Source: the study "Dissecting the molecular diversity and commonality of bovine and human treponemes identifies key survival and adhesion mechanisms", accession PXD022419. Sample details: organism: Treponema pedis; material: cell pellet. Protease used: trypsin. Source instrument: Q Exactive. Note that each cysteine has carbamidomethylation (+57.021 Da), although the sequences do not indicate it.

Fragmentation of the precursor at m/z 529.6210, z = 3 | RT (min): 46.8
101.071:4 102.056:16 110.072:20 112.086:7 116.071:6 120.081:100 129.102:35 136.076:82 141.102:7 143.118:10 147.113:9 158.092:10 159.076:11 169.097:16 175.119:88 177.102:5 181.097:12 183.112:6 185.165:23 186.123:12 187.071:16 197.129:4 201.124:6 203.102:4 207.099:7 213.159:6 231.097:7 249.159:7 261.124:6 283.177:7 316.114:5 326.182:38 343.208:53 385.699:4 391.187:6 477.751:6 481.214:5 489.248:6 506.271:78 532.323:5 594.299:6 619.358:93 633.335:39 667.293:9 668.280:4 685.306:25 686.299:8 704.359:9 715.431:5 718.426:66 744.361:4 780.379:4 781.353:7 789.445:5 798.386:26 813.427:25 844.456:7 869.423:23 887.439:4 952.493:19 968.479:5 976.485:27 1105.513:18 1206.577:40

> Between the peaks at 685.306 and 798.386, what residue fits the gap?
Measured gap 113.080 versus residue mass 113.084: a match to leucine or isoleucine (L/I).

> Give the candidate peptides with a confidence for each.
GFGHTANLAVLYPAR (confidence 0.99)

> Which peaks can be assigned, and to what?
175.119 (y1); 343.208 (y3); 506.271 (y4); 619.358 (y5); 718.426 (y6); 685.306 (b7); 798.386 (b8); 869.423 (b9); 158.092 (y1-NH3); 326.182 (y3-NH3); 489.248 (y4-NH3); 667.293 (b7-H2O); 668.280 (b7-NH3); 780.379 (b8-H2O); 781.353 (b8-NH3); 391.187 (b8-NH3 2+); 177.102 (a2); 141.102 (int. PA-CO); 169.097 (int. PA); 185.165 (int. VL-CO); 213.159 (int. VL); 261.124 (int. YP); 110.072 (imm. H); 112.086 (imm. R-NH3); 120.081 (imm. F); 136.076 (imm. Y)

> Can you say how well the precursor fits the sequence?
The deviation from the calculated m/z of 529.6194 is +2.9 ppm.